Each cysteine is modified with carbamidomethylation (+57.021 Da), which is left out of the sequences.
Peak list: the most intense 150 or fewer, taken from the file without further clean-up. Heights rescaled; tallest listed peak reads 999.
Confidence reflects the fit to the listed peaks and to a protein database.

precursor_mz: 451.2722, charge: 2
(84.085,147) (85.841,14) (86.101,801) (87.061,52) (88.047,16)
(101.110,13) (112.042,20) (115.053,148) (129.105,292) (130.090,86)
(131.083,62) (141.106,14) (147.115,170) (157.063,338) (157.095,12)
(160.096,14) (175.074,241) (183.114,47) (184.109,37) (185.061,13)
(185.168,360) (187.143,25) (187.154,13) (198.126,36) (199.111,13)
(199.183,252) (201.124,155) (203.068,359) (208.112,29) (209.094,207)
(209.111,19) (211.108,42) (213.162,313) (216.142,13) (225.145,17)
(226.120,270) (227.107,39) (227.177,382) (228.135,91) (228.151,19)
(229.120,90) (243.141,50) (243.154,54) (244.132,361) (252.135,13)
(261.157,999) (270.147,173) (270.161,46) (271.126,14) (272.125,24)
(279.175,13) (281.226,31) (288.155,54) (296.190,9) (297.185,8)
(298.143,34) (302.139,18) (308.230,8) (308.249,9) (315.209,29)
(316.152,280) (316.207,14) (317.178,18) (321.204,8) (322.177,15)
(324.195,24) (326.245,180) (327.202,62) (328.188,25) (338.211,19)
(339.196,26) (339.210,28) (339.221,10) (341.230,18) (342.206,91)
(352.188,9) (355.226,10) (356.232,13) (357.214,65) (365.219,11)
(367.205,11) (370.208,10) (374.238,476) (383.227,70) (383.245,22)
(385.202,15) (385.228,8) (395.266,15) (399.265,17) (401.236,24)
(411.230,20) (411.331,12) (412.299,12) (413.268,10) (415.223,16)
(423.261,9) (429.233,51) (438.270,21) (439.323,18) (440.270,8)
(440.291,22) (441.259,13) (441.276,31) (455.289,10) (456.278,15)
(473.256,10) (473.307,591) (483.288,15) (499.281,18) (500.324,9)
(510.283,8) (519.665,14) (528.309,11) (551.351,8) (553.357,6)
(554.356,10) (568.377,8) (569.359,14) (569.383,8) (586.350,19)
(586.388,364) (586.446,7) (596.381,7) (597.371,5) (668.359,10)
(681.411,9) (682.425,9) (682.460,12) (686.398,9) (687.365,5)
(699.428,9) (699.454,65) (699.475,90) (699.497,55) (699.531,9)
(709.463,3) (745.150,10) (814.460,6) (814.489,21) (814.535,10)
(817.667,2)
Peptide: SDLLVINK - high, 99%
Modified residues: none | Molecular formula: C40H72N10O13 | Error: +2.0 ppm | Share of listed intensity explained: 49% | Protein match: Urease accessory protein UreG (ureG, Q09066) | Measured neutral mass: 900.530 Da | Stretches of unproven order: none
Interpreted peaks:
| m/z | ion |
|---|---|
| 147.115 | y1 |
| 175.074 | a2 |
| 201.124 | internal DL-CO |
| 203.068 | b2 |
| 227.177 | internal LL |
| 228.135 | internal IN |
| 229.120 | internal DL |
| 244.132 | y2-NH3 |
| 261.157 | y2 |
| 288.155 | a3 |
| 298.143 | b3-H2O |
| 316.152 | b3 |
| 326.245 | internal LLV |
| 327.202 | internal VIN |
| 357.214 | y3-NH3 |
| 374.238 | y3 |
| 401.236 | a4 |
| 411.230 | b4-H2O |
| 429.233 | b4 |
| 456.278 | y4-NH3 |
| 473.307 | y4 |
| 510.283 | b5-H2O |
| 528.309 | b5 |
| 569.359 | y5-NH3 |
| 586.388 | y5 |
| 682.460 | y6-NH3 |
| 699.475 | y6 |
| 814.489 | y7 |

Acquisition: Conditions of this sample: organism: Helicobacter pylori. The peptides come from proteins digested with trypsin.